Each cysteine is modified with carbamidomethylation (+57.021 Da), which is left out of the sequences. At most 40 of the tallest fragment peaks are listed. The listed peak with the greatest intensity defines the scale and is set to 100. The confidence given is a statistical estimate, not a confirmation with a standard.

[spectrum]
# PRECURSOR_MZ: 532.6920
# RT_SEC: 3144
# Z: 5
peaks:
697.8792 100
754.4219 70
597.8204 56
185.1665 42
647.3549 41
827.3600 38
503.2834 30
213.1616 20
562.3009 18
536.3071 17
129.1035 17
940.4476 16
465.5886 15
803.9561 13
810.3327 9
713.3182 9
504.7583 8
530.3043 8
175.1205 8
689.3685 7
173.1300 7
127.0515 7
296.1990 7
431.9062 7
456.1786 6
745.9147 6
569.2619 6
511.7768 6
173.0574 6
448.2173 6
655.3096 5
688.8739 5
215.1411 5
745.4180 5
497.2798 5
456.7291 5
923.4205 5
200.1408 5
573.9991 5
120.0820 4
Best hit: GDAKPEDNLLVLTVATKETEGFRR [secure]
Calculated mass: 2658.3977 Da
Precursor error: +9.7 ppm
Bond coverage: 12 of 23
Observed mass: 2658.424 Da
Ion assignments: 120.0820 is imm(F); 173.0574 is b2; 175.1205 is y1; 185.1665 is LV-CO internal; 200.1408 is AK internal; 213.1616 is LV internal; 215.1411 is LT internal; 431.9062 is y11+++; 456.1786 is PEDN internal; 465.5886 is y12+++; 503.2834 is y13+++; 511.7768 is y8++; 536.3071 is y14+++; 562.3009 is y9++; 569.2619 is PEDNL internal; 573.9991 is y15+++; 597.8204 is y10++; 647.3549 is y11++; 688.8739 is y12-H2O++; 689.3685 is y12-NH3++; 697.8792 is y12++; 713.3182 is b7; 745.4180 is y13-H2O++; 745.9147 is y13-NH3++; 754.4219 is y13++; 803.9561 is y14++; 810.3327 is b8-NH3; 827.3600 is b8; 923.4205 is b9-NH3; 940.4476 is b9

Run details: Sampled organism(s): Homo sapiens. The digestion used trypsin. Note that fragmentation was by HCD.